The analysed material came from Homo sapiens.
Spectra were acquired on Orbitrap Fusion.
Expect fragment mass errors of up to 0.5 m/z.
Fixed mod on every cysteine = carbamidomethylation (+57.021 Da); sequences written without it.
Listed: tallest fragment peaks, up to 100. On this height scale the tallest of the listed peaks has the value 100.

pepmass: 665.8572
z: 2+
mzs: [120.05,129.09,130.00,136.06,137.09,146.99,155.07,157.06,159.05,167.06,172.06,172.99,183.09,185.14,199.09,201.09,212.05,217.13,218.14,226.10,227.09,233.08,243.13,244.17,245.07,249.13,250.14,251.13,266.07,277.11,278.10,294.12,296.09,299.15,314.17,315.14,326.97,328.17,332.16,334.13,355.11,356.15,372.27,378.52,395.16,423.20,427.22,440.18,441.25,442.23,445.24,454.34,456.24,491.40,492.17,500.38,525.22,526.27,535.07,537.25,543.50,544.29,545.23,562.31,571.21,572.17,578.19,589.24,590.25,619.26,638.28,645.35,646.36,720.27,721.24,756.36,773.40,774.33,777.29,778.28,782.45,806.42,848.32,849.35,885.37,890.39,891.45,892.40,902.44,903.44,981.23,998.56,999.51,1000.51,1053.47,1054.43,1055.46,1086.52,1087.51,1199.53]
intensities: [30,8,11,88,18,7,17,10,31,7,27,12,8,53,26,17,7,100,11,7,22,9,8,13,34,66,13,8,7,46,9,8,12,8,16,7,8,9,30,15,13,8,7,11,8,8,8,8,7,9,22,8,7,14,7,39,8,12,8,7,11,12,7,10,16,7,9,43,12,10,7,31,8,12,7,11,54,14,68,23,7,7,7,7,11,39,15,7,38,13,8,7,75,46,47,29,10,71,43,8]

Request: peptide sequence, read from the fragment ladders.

A neutral mass of 1329.700 Da follows from the precursor at m/z 665.8572 with charge 2+.

Take water plus a proton (19.018) as the start and read the y series from the C-terminus:
y 185.14: +166.12 = a gap (residues unknown)
y 445.24: +260.10 = a gap that fits E + M, or F + L/I, or L/I + M(+15.99), or P + Y (order open)
y 544.29: +99.05 = V
y 645.35: +101.06 = T
y 773.40: +128.05 = K/Q
y 902.44: +129.04 = E
y 999.51: +97.07 = P
y 1086.52: +87.01 = S
y 1199.53: +113.01 = L/I
MH+ minus the last y ion: 131.18 = M

From these steps alone: MLSPE(K/Q)TV<260.10><166.12>. L is written for L/I.

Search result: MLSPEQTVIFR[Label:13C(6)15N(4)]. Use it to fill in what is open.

IF accounts for the 260.10 gap (calc. 260.152).
R[Label:13C(6)15N(4)] accounts for the 166.12 gap (calc. 166.109).
Whole peptide: calculated 1329.699 Da, measured 1329.700.

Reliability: 99%
Labelled peaks: immonium F = 120.05, y1-18 = 167.06, y1 = 185.14, a2 = 217.13, b2-18 = 227.09, b2 = 245.07, y2-18 or b3-18 = 314.17, y2 or b3 = 332.16, y3-18 = 427.22, y3 = 445.24, y8(2+) = 500.38, y4-18 = 526.27, y4 = 544.29, y5 = 645.35, y5 M+1 = 646.36, y6-17 = 756.36, y6 = 773.40, y6 M+1 = 774.33, y7 = 902.44, y7 M+1 = 903.44, y8 = 999.51, y8 M+1 = 1000.51, y9 = 1086.52, y9 M+1 = 1087.51, y10 = 1199.53